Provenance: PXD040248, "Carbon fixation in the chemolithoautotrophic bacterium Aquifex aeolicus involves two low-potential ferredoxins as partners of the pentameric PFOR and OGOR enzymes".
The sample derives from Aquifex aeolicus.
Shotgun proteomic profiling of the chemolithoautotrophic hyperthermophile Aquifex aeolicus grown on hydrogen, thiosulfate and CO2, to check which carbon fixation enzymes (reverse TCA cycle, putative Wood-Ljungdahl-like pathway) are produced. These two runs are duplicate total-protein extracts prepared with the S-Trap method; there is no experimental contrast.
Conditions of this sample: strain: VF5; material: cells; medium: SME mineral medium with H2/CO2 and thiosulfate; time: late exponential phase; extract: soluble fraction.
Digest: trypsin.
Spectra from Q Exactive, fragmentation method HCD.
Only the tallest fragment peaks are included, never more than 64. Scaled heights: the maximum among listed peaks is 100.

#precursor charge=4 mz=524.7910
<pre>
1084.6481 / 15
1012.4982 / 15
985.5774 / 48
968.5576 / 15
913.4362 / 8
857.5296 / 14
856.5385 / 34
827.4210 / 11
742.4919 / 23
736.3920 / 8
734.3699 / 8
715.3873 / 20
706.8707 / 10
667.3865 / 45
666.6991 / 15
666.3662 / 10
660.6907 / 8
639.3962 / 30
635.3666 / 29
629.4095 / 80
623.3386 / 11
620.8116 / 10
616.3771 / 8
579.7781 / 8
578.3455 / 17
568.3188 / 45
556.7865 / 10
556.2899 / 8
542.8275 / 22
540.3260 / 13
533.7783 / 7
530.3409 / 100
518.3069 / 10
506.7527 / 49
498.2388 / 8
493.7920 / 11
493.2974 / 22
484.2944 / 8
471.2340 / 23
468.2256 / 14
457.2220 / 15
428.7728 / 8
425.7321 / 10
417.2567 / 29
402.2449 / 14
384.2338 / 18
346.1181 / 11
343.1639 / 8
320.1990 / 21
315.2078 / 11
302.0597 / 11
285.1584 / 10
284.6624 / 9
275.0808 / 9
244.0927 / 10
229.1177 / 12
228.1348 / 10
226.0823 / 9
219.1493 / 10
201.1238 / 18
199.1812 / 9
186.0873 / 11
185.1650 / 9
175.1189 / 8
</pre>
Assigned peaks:
ion	m/z
y3	417.2567
y4	530.3409
y5	629.4095
y5 2+	315.2078
y6	742.4919
y7	856.5385
y7 2+	428.7728
y8	985.5774
y8 2+	493.2974
y9	1084.6481
y9 2+	542.8275
y10 2+	578.3455
y11 2+	635.3666
y12 2+	715.3873
y17 3+	666.3662
b2	228.1348
b3	384.2338
b5	568.3188
b5 2+	284.6624
b6	667.3865
b7	827.4210
b8 2+	471.2340
b9	1012.4982
b9 2+	506.7527
b10 2+	556.2899
b11 2+	620.8116
b13 2+	734.3699
y8-NH3	968.5576
y8-H2O 2+	484.2944
y12-NH3 2+	706.8707
b9-NH3 2+	498.2388
a5	540.3260
a6	639.3962
NA internal	186.0873
VE-CO internal	201.1238
EN-H2O internal	226.0823
VE internal	229.1177
EN internal	244.0927
C[Carbamidomethyl]N internal	275.0808
VEN internal	343.1639
C[Carbamidomethyl]NA internal	346.1181
b10 2+ 13C	556.7865
y17 3+ 13C	666.6991
Suggested sequence: VQRPSVC[Carbamidomethyl]NAVENLVINRK, probability 0.99
Molecular formula: C88H154N30O27S | Share of listed intensity explained: 80% | Backbone bonds with an ion: 14 of 17 | Stretches of unproven order: P4-S5, N16-K18